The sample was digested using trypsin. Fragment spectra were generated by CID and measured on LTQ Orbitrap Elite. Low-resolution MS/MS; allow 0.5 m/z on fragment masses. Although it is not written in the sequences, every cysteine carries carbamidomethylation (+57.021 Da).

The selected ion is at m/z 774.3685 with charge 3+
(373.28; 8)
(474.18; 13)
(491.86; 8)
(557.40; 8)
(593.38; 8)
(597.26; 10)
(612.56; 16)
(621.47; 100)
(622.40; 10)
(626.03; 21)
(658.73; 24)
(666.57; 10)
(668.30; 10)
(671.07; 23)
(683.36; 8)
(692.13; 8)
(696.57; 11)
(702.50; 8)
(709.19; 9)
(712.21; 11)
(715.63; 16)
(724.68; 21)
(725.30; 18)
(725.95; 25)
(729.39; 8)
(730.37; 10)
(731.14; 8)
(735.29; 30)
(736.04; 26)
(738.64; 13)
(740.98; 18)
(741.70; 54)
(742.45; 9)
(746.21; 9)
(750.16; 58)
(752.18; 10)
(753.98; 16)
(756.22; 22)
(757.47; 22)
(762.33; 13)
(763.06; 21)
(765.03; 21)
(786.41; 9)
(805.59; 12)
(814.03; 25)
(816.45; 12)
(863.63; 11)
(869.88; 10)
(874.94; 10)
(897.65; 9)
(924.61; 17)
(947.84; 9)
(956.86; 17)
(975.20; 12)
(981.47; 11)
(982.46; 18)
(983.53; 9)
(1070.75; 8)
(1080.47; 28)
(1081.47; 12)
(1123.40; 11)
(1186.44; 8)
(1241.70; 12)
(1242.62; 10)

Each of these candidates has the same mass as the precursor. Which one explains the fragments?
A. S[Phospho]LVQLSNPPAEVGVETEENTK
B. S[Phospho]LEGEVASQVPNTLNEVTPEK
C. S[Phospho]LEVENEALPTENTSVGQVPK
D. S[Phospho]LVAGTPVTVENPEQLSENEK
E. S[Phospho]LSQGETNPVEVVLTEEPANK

Option B: S[Phospho]LEGEVASQVPNTLNEVTPEK.

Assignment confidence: 0.95
Fragment ions:
  373.28 y3
  474.18 y4
  491.86 b10-H3PO4++
  597.26 b6-H3PO4 or b12-H3PO4++
  621.47 y11++
  668.30 b7-H3PO4
  671.07 y12++
  702.50 y6
  741.70 p-H3PO4+++
  814.03 y15++
  816.45 y7
  863.63 y16++
  874.94 b16++
  924.61 b17++
  956.86 y18++
  975.20 b18++
  981.47 b9
  982.46 b10-H3PO4
  983.53 b10-H3PO4 isotope
  1080.47 b10
  1081.47 b10 isotope
  1241.70 y11
  1242.62 y11 isotope